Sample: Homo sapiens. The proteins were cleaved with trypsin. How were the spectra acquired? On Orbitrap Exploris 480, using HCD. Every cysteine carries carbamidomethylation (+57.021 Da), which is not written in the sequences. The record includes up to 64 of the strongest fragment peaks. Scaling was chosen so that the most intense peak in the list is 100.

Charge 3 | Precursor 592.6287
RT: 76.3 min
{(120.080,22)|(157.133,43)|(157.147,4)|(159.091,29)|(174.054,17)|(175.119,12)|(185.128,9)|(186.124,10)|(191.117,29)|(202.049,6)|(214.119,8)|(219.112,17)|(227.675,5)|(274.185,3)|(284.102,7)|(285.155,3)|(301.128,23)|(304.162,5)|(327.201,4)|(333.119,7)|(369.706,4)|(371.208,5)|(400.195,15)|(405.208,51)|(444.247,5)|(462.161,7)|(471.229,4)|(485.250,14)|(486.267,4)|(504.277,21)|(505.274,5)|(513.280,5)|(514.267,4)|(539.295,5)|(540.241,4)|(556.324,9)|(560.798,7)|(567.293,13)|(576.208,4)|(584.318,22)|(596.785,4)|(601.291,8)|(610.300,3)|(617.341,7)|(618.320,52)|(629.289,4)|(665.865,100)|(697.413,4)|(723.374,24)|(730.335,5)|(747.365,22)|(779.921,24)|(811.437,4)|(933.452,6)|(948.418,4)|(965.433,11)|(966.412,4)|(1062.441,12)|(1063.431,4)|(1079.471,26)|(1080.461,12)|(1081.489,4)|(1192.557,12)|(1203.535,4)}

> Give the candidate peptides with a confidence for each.
  AIWNVINW[+31.9898]ENVTER	0.90

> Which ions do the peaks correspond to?
mz,ion
175.119,y1
304.162,y2
405.208,y3
504.277,y4
618.320,y5
747.365,y6
965.433,y7
1079.471,y8
540.241,y8++
1192.557,y9
596.785,y9++
185.128,b2
371.208,b3
485.250,b4
584.318,b5
811.437,b7
486.267,y4-H2O
601.291,y5-NH3
730.335,y6-NH3
1062.441,y8-NH3
567.293,b5-NH3
157.133,a2
556.324,a5
186.124,int NV-CO
214.119,int NV
301.128,int WN
327.201,int NVI
333.119,int NW[+31.9898]
400.195,int WNV
462.161,int NW[+31.9898]E
513.280,int IWNV
576.208,int NW[+31.9898]EN
159.091,imm W

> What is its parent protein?
Superoxide dismutase [Mn], mitochondrial (SOD2, P04179), residues 203 to 216.